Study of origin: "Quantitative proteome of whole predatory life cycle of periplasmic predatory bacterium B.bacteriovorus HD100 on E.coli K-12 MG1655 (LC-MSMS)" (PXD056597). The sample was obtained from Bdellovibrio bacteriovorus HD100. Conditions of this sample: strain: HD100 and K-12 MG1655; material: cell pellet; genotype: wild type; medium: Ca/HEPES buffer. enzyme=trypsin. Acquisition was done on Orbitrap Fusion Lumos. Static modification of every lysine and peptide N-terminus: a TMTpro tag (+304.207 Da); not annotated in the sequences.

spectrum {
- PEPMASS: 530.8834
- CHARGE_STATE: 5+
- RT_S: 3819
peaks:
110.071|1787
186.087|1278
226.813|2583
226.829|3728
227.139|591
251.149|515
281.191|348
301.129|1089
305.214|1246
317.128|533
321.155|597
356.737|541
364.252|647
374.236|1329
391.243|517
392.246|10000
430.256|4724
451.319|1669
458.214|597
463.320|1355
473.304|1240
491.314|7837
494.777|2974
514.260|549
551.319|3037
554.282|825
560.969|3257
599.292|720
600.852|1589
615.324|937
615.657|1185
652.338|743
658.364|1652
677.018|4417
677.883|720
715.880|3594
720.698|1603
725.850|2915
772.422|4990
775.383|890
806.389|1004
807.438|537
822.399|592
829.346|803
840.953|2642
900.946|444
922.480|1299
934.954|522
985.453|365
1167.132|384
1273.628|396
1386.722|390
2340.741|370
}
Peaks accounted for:
y1 451.319
y4²⁺ 430.256
y5²⁺ 494.777
y6²⁺ 551.319
y7²⁺ 600.852
y8²⁺ 658.364
y9²⁺ 715.880
y10²⁺ 772.422
y11²⁺ 840.953
y11³⁺ 560.969
y12²⁺ 922.480
y12³⁺ 615.324
y14³⁺ 677.018
y15³⁺ 720.698
b1 392.246
b2 491.314
b5 807.438
b7²⁺ 554.282
b10²⁺ 725.850
b11²⁺ 775.383
b2-H2O 473.304
a1 364.252
a2 463.320
internal GQ 186.087
internal HL 251.149
internal YH 301.129
internal MGQ 317.128
immonium H 110.071
whole tag 305.214
y12³⁺ isotope 615.657
Peptide: SVMGQYHLDDVLEHRDK
Confidence in the match: firm, 99%
Alternatives: -
Formula: C103[13C]14H186N28[15N]4O35S | Monoisotopic mass: 2649.3830 Da | Matched intensity: 79% | Bonds covered: 13 of 16 | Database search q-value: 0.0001 | Taxon: Bdellovibrio bacteriovorus